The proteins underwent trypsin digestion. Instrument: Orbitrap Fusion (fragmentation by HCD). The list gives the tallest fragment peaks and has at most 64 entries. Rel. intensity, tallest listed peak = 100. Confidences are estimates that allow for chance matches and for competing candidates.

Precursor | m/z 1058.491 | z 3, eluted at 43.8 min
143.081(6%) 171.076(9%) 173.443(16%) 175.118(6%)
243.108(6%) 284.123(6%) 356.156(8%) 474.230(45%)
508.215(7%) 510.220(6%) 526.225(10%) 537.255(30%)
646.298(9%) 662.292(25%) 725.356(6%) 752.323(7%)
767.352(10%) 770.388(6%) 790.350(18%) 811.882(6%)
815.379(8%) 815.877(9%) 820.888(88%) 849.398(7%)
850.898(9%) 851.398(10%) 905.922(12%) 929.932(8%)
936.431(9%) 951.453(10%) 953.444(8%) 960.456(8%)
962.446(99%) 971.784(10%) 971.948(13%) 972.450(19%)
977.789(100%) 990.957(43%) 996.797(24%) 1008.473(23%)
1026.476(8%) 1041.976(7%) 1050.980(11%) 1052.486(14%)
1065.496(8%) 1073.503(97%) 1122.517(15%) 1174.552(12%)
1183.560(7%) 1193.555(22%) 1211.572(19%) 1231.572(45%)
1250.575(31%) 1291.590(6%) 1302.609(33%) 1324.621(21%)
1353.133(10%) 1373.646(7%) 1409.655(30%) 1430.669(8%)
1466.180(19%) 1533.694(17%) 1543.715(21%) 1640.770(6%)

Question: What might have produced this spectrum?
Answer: GGAGP(ox)P(ox)GPEGGKGAAGP(ox)P(ox)GPP(ox)GAAGTP(ox)GLQGMP(ox)GER
P(correct): 0.90

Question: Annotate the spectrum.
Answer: 962.446 (y20²⁺) | 1073.503 (y10) | 820.888 (y17²⁺) | 1231.572 (y12) | 474.230 (y4) | 990.957 (y21²⁺) | 1302.609 (y13) | 1250.575 (b16) | 1409.655 (y31²⁺) | 537.255 (y10²⁺) | 662.292 (y6) | 996.797 (y33³⁺) | 1193.555 (b15) | 1543.715 (y16) | 1324.621 (y29²⁺) | 1211.572 (y27²⁺) | 972.450 (b24²⁺ iso1) | 1466.180 (y32²⁺) | 790.350 (y7) | 1533.694 (b19) | 1122.517 (b14) | 1052.486 (parent-H2O³⁺) | 971.948 (b24²⁺) | 1174.552 (y11) | 905.922 (y19²⁺) | 1050.980 (b26²⁺) | 526.225 (b7) | 1353.133 (y30²⁺) | 767.352 (b19²⁺) | 171.076 (int. GP(ox)) | 936.431 (b23²⁺) | 815.877 (b20²⁺) | 1430.669 (y15) | 356.156 (b5) | 960.456 (y9) | 1026.476 (y22²⁺) | 953.444 (y20-H2O²⁺) | 849.398 (y18²⁺) | 508.215 (b7-H2O) | 1373.646 (y14) | 752.323 (b9) | 1041.976 (b26-H2O²⁺) | 1183.560 (b29-H2O²⁺) | 143.081 (int. AA) | 175.118 (y1) | 284.123 (int. GP(ox)P(ox)) | 243.108 (b4) | 510.220 (int. P(ox)P(ox)GPE) | 811.882 (y17-H2O²⁺) | 1640.770 (y17)